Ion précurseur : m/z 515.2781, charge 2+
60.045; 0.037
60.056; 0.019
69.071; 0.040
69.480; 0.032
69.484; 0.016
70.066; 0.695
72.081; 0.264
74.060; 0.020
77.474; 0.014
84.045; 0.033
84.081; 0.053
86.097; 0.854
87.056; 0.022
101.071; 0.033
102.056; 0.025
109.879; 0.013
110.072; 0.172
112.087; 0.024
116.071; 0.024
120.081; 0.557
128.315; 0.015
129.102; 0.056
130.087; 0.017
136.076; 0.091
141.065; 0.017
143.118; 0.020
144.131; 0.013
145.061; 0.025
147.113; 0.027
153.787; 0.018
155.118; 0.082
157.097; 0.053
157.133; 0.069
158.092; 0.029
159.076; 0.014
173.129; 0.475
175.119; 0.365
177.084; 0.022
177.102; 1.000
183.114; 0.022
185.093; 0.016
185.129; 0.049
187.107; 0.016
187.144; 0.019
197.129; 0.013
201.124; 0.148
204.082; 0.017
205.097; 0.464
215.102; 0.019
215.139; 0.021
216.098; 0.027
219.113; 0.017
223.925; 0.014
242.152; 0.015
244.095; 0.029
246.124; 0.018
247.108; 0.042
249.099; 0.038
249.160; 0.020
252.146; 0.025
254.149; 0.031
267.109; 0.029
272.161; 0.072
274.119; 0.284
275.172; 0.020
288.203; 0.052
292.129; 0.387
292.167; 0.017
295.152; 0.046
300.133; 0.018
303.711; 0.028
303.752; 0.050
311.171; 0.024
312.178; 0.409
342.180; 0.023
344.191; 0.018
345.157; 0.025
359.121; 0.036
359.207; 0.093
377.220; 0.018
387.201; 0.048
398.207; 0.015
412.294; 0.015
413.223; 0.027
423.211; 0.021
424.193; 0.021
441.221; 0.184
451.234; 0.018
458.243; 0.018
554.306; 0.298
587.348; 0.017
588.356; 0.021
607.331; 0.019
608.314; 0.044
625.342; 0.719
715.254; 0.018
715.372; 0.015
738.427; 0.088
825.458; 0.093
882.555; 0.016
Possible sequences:
  GFSIALEHR [almost certain]
Cleavages seen: 7 of 8; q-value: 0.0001; Protein match: ATP synthase gamma chain (atpG, A0A3F3HCD2); Measured neutral mass: 1028.542 Da; Order not shown by the fragments: G1-F2
Ion assignments: 177.102 a2, 86.097 L/I immonium, 625.342 y5, 120.081 F immonium, 173.129 int(SI-CO), 205.097 b2, 312.178 y2, 292.129 b3, 175.119 y1, 554.306 y4, 274.119 b3-H2O, 441.221 y3, 110.072 H immonium, 201.124 int(SI), 825.458 y7, 738.427 y6, 272.161 int(SIA), 157.133 int(IA-CO), 185.129 int(IA), 387.201 b4-H2O, 295.152 y2-NH3, 608.314 y5-NH3, 249.099 int(EH-H2O), 60.045 S immonium, 84.045 E-H2O immonium, 254.149 int(SIA-H2O), 267.109 int(EH), 158.092 y1-NH3, 102.056 E immonium, 112.087 R-NH3 immonium, 183.114 int(SI-H2O), 423.211 y3-H2O, 424.193 y3-NH3, 607.331 y5-H2O, 451.234 int(ALEH), 458.243 b5-H2O

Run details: The sample was sourced from Fructobacillus tropaeoli. Sample conditions: strain: CRL 2034; material: cell-free extract; medium: MRSf; time: 24 h growth; extract: size-exclusion chromatography selenium peak fraction, trypsin digest. Protein digestion was performed with trypsin. Mass spectrometer Q Exactive HF, fragmentation HCD.